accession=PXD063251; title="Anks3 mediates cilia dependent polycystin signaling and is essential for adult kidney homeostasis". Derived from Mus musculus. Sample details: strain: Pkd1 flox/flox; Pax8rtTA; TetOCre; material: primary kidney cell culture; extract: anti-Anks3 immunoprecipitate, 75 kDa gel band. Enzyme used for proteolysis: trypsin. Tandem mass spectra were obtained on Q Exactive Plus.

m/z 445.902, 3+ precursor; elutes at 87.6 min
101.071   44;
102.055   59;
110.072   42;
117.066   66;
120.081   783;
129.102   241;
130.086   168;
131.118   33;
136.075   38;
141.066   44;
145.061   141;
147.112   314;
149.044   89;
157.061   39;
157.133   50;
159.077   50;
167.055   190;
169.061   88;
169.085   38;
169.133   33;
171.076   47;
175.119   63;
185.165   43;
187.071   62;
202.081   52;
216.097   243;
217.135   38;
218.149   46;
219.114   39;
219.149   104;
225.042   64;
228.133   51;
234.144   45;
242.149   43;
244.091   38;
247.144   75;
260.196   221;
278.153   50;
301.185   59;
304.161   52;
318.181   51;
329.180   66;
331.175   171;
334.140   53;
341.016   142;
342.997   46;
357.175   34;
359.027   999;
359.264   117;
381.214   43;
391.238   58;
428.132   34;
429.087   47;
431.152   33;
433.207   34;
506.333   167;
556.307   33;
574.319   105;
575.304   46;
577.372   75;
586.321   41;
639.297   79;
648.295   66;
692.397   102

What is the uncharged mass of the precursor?
1334.684 Da, i.e. (m/z − 1.00728) × 3.

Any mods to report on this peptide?
None to report.

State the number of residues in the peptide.
Peptide length = 13 residues.

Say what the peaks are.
{"147.11": "y1", "260.20": "y2", "359.26": "y3", "506.33": "y4", "577.37": "y5", "692.40": "y6", "145.06": "b2", "216.10": "b3", "329.18": "b4", "129.10": "y1-H2O", "130.09": "y1-NH3", "117.07": "a2", "301.19": "a4", "242.15": "int. GAL", "318.18": "int. AFV", "334.14": "int. DAF", "431.15": "int. NSND", "433.21": "int. DAFV", "120.08": "Imm-F"}

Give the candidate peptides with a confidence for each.
#1 SGALNSNDAFVLK 99%